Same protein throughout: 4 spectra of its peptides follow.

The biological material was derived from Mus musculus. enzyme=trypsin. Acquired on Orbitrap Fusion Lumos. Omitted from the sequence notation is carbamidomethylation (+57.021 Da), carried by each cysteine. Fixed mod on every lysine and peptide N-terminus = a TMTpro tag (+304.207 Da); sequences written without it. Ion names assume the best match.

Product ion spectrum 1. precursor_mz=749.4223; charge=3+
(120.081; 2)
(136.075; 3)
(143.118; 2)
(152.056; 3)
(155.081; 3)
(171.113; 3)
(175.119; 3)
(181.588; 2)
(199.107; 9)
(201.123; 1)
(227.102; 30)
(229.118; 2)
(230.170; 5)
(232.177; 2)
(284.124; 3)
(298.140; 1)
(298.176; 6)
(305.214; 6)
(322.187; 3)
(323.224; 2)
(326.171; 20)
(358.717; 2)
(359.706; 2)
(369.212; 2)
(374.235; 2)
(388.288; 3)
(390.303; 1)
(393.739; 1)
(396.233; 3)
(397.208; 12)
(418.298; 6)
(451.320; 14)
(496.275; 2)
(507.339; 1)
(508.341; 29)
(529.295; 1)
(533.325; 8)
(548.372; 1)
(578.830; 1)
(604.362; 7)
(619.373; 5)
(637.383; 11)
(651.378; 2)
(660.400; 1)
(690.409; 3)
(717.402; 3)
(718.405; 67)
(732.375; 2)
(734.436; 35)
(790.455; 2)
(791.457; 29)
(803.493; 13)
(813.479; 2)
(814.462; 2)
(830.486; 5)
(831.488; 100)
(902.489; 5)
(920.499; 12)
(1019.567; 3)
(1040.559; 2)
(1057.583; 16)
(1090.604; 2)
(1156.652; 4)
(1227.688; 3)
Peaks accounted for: 451.32 y1+ +K, 508.34 y2+ +G, 637.38 y3+ +E, 734.44 y4+ +P, 791.46 y5+ +G, 396.23 y5++, 920.50 y6+ +E, 1019.57 y7+ +V, 1090.60 y8+ +A, 418.30 b1+ +L, 533.33 b2+ +D, 604.36 b3+ +A, 718.41 b4+ +N, 831.49 b5+ +I, 1057.58 b7+ +PE, 1156.65 b8+ +V, 1227.69 b9+ +A, 619.37 y3-H2O+, 358.72 y4-H2O++, 902.49 y6-H2O+, 813.48 b5-H2O+, 814.46 b5-NH3+, 1040.56 b7-NH3+, 390.30 a1+, 690.41 a4+, 803.49 a5+, 143.12 int(VA-CO), 155.08 int(GP), 171.11 int(VA), 199.11 int(PE-CO), 201.12 int(EV-CO), 227.10 int(PE), 229.12 int(EV), 284.12 int(EGP), 326.17 int(PEV), 397.21 int(PEVA), 496.28 int(PEVAV), 305.21 cleaved tag
Peptide: LDANIPEVAVEGPEGK - confident, 99%

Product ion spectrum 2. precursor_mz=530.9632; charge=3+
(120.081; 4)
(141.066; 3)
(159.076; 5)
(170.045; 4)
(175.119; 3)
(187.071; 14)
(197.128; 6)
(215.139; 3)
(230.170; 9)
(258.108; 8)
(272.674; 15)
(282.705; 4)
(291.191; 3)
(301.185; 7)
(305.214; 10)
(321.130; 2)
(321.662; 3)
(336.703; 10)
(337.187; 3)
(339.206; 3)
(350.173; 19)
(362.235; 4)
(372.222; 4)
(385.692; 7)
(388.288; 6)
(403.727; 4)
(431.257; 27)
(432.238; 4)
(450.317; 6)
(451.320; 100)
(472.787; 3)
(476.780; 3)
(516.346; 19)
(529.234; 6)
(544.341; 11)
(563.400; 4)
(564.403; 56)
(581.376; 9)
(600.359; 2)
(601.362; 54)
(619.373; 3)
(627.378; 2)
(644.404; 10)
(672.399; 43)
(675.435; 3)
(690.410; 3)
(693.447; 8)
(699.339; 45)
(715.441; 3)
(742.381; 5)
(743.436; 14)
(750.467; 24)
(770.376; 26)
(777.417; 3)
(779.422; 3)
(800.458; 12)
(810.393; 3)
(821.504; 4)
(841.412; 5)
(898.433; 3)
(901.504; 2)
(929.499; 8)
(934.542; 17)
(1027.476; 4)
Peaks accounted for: 451.32 y1+ +K, 564.40 y2+ +L, 282.71 y2++, 693.45 y3+ +E, 750.47 y4+ +G, 821.50 y5+ +A, 362.24 b1+ +G, 529.23 b2+ +S[+79.9663], 699.34 b4+ +LG, 770.38 b5+ +A, 841.41 b6+ +A, 898.43 b7+ +G, 1027.48 b8+ +E, 675.44 y3-H2O+, 431.26 b2-H3PO4+, 544.34 b3-H3PO4+, 601.36 b4-H3PO4+, 672.40 b5-H3PO4+, 743.44 b6-H3PO4+, 800.46 b7-H3PO4+, 929.50 b8-H3PO4+, 742.38 a5+, 159.08 int(GE-CO), 187.07 int(GE), 258.11 int(AGE), 305.21 cleaved tag
Peptide: GS[+79.9663]LGAAGELK - confident, 99%

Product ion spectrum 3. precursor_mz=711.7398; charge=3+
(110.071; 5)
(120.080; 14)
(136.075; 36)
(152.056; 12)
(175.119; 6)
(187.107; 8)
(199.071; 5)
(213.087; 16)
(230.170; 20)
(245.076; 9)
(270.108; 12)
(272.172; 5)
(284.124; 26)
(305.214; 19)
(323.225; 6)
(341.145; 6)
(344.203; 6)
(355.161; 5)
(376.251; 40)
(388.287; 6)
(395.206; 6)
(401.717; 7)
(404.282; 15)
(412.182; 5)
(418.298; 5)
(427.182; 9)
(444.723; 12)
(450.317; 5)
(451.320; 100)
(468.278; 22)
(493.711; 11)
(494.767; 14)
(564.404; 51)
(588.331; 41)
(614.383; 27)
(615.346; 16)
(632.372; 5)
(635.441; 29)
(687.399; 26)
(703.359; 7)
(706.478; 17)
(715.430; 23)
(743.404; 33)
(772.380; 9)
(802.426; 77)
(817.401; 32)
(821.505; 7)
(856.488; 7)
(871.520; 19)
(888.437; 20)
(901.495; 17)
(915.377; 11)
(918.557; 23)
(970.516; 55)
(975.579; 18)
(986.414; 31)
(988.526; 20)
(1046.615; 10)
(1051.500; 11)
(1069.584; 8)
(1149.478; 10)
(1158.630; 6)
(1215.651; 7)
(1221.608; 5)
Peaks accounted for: 451.32 y1+ +K, 564.40 y2+ +L, 635.44 y3+ +A, 706.48 y4+ +A, 821.51 y5+ +D, 918.56 y6+ +P, 975.58 y7+ +G, 1046.62 y8+ +A, 376.25 b1+ +A, 588.33 b3+ +PD, 687.40 b4+ +V, 802.43 b5+ +D, 901.50 b6+ +V, 988.53 b7+ +S, 1158.63 b9+ +VA, 1215.65 b10+ +G, 970.52 b7-H2O+, 1069.58 b8-H2O+, 187.11 int(VS), 213.09 int(PD), 270.11 int(GPD), 284.12 int(PDA), 341.15 int(AGPD), 355.16 int(PDAA), 427.18 int(PDVD), 305.21 cleaved tag
Peptide: APDVDVSVAGPDAALK - confident, 99%

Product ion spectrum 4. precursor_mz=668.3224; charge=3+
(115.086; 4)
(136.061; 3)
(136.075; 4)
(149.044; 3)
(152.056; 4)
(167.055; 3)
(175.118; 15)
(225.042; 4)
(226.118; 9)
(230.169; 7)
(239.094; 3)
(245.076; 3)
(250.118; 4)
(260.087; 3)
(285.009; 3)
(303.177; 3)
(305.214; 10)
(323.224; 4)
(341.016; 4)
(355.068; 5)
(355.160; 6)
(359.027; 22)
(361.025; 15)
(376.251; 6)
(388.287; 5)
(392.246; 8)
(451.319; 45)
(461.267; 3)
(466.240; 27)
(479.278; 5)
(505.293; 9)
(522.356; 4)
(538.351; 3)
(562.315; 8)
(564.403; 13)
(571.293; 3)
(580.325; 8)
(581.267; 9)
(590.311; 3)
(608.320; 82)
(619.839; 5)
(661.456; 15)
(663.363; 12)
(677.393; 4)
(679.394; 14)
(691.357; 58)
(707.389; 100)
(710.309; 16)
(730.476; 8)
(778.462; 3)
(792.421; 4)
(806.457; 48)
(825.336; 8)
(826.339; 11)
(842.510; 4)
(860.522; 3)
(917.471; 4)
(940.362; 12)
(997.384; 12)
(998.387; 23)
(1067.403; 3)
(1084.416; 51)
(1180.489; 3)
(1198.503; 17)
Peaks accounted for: 175.12 y1+ +R, 303.18 y2+ +Q, 466.24 y3+ +Y, 581.27 y4+ +D, 710.31 y5+ +E, 825.34 y6+ +D, 940.36 y7+ +D, 997.38 y8+ +G, 1084.42 y9+ +S, 392.25 b1+ +S, 479.28 b2+ +S, 608.32 b3+ +E, 707.39 b4+ +V, 806.46 b5+ +V, 461.27 b2-H2O+, 590.31 b3-H2O+, 580.33 a3+, 679.39 a4+, 778.46 a5+, 245.08 int(DE), 260.09 int(SGD), 136.08 immonium Y, 305.21 cleaved tag
Peptide: SSEVVLSGDDEDYQR - confident, 99%

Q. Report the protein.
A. AHNAK nucleoprotein (Ahnak, E9Q616).